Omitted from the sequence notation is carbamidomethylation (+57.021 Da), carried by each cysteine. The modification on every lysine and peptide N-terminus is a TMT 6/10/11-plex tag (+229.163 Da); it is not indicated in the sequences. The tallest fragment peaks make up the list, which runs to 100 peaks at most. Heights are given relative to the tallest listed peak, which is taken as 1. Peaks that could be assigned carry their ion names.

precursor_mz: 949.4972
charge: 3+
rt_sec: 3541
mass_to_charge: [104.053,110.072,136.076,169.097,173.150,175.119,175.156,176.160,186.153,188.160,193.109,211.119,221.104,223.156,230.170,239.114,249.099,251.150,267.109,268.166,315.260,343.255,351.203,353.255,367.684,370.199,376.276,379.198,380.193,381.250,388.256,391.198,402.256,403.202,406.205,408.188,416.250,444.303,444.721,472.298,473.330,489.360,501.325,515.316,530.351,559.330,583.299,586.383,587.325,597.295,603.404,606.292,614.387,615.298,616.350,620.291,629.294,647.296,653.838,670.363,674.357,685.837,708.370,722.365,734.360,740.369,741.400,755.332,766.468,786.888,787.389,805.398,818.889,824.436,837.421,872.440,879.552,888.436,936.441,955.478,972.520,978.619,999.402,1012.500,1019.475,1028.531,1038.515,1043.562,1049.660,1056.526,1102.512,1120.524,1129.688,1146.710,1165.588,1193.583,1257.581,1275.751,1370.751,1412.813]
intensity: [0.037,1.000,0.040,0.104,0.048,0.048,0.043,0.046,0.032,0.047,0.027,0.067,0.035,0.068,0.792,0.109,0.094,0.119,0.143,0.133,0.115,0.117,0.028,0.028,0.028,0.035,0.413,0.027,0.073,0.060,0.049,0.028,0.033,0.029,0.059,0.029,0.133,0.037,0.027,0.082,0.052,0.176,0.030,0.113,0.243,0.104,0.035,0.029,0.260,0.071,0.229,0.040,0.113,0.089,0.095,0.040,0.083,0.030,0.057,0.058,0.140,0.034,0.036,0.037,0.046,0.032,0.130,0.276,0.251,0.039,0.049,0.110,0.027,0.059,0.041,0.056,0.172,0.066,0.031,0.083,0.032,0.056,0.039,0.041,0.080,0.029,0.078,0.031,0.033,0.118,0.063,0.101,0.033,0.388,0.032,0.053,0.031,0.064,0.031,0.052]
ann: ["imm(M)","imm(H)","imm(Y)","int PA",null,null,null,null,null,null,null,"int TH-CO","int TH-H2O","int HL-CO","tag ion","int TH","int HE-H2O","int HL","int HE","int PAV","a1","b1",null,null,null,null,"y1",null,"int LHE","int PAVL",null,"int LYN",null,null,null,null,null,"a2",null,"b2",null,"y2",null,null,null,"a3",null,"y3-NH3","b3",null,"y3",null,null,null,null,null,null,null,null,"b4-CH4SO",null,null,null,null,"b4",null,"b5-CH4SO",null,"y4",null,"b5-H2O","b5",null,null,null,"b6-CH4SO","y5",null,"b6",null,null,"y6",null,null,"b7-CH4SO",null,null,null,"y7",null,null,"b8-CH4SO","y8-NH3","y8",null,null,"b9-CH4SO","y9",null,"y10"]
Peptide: IEDM(ox)AMM(ox)THLHEPAVLYNLK, probability 0.95
Mods: oxidation on M4 and oxidation on M7; Theoretical neutral mass: 2845.4582 Da; Mass error: +4.1 ppm; Share of listed intensity explained: 65%; Cleavages seen: 16 of 19

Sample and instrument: Derived from Mus musculus. The sample: material: skeletal muscle. Proteins were digested with trypsin. Analysis was carried out on Q Exactive HF.